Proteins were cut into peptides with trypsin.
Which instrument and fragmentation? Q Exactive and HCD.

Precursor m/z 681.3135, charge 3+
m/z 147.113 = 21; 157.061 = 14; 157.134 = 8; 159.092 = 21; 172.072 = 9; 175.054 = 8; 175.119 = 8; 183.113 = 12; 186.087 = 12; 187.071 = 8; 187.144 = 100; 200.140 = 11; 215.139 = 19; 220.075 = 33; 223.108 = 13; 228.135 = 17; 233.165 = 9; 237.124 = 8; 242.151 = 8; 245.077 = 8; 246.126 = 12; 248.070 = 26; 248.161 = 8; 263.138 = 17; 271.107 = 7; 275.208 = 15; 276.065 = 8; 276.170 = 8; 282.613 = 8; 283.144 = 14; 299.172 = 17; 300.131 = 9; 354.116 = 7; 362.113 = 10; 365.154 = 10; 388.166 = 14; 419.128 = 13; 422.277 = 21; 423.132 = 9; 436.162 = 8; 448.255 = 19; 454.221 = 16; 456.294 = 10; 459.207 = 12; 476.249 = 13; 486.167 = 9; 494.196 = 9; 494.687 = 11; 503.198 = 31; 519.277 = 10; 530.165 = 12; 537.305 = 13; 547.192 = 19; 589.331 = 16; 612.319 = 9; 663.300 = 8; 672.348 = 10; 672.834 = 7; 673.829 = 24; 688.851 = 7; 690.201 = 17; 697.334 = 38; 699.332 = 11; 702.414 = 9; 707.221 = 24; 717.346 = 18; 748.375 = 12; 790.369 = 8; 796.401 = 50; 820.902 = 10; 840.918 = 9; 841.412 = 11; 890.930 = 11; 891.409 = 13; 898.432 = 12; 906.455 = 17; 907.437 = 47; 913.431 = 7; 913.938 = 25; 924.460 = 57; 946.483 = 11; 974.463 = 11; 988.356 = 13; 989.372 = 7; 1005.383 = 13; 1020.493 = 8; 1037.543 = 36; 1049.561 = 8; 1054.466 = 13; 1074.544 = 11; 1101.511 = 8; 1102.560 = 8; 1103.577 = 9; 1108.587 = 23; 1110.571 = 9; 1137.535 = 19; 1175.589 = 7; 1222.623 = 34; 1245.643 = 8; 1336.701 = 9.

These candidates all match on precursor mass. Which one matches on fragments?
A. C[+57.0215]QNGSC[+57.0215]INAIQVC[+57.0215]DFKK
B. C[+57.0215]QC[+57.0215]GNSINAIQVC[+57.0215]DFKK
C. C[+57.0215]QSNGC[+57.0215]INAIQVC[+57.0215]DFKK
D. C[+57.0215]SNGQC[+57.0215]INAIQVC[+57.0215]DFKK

C[+57.0215]SNGQC[+57.0215]INAIQVC[+57.0215]DFKK, labeled D.

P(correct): 99%
Labelled peaks: 147.113 y1 +K, 275.208 y2 +K, 422.277 y3 +F, 537.305 y4 +D, 697.334 y5 +C[+57.0215], 796.401 y6 +V, 924.460 y7 +Q, 1037.543 y8 +I, 519.277 y8^2, 1108.587 y9 +A, 1222.623 y10 +N, 748.375 y12^2 +C[+57.0215]I, 840.918 y14^2 +GQ, 248.070 b2 +C[+57.0215]S, 362.113 b3 +N, 419.128 b4 +G, 547.192 b5 +Q, 707.221 b6 +C[+57.0215], 1005.383 b9 +INA, 906.455 y7-H2O, 907.437 y7-NH3, 454.221 y7-NH3^2, 530.165 b5-NH3, 690.201 b6-NH3, 988.356 b9-NH3, 220.075 a2, 299.172 INA internal, 300.131 NGQ internal, 388.166 C[+57.0215]IN internal, 423.132 C[+57.0215]DF internal, 841.412 y14^2 13C